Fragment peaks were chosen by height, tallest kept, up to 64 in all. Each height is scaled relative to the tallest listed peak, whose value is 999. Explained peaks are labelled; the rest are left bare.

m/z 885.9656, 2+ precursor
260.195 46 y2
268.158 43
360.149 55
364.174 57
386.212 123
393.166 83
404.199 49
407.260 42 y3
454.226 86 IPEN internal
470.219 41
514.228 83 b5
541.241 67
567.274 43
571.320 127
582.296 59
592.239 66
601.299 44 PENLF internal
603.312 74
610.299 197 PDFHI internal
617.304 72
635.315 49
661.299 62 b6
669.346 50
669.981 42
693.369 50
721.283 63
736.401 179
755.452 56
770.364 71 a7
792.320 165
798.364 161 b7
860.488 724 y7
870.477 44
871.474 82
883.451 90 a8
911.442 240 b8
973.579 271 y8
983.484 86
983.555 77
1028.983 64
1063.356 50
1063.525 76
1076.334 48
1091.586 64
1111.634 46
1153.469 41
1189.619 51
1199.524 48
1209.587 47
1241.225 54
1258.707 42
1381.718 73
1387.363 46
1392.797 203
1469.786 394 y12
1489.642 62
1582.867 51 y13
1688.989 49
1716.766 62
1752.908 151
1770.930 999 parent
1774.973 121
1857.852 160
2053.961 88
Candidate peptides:
  MGLPDFHIPENLFLK (0.99)
Elemental formula: C84H127N19O21S | Calculated mass: 1769.9175 Da | Explained intensity: 50% | Peptide ends: one end was not made by the enzyme

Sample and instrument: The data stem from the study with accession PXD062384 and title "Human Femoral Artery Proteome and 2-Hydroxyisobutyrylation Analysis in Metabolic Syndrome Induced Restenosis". Sample source (organism): Homo sapiens. Proteolysis: trypsin. Spectra from timsTOF Pro. The software merged each recognised isotope cluster into one peak at charge 1.